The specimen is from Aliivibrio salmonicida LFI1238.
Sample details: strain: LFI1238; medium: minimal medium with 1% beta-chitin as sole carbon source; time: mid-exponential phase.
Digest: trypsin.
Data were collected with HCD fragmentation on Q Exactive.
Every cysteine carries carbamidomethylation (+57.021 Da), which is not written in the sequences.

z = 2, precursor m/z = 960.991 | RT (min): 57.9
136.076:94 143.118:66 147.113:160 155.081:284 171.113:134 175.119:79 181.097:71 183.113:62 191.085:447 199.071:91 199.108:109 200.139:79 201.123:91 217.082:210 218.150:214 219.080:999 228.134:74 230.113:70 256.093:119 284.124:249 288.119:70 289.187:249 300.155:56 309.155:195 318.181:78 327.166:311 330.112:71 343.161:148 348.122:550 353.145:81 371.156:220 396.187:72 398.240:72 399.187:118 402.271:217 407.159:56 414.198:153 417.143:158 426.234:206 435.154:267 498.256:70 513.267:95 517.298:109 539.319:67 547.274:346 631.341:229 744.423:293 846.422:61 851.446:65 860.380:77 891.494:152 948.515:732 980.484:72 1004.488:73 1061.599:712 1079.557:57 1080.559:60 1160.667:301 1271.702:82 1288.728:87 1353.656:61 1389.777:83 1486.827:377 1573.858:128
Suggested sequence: M[Oxidation]AESPTQVLGFLNDLAAK
Confidence: very high, 99%
Not ruled out: none in contention
Modifications: oxidation on M1
Molecular formula: C84H137N21O28S
Monoisotopic mass: 1919.9663 Da
Bonds covered: 16 of 17
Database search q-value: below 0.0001
Protein: oligopeptidase A (prlC, B6EP81)
Location: 287-304
Species: Aliivibrio salmonicida
Order taken from the database: M1-A2
Ion assignments:
136.076 94 unassigned
143.118 66 internal LG-CO
147.113 160 y1
155.081 284 b2-CH4SO
171.113 134 internal LG
175.119 79 unassigned
181.097 71 internal PT-H2O
183.113 62 unassigned
191.085 447 a2
199.071 91 internal ES-H2O
199.108 109 internal PT
200.139 79 y2-H2O
201.123 91 y2-NH3
217.082 210 internal ES
218.150 214 y2
219.080 999 b2
228.134 74 internal QV
230.113 70 internal TQ
256.093 119 unassigned
284.124 249 b3-CH4SO
288.119 70 internal AES
289.187 249 y3
300.155 56 internal DLA
309.155 195 internal PTQ-H2O
318.181 78 internal LGF
327.166 311 internal PTQ
330.112 71 b3-H2O
343.161 148 internal LND
348.122 550 b3
353.145 81 unassigned
371.156 220 b4-CH4SO
396.187 72 unassigned
398.240 72 internal QVLG
399.187 118 unassigned
402.271 217 y4
407.159 56 a4
414.198 153 internal SPTQ
417.143 158 b4-H2O
426.234 206 internal PTQV
435.154 267 b4
498.256 70 unassigned
513.267 95 unassigned
517.298 109 y5
539.319 67 internal PTQVL
547.274 346 unassigned
631.341 229 y6
744.423 293 y7
846.422 61 unassigned
851.446 65 unassigned
860.380 77 b8
891.494 152 y8
948.515 732 y9
980.484 72 unassigned
1004.488 73 unassigned
1061.599 712 y10
1079.557 57 unassigned
1080.559 60 unassigned
1160.667 301 y11
1271.702 82 y12-NH3
1288.728 87 y12
1353.656 61 unassigned
1389.777 83 y13
1486.827 377 y14
1573.858 128 y15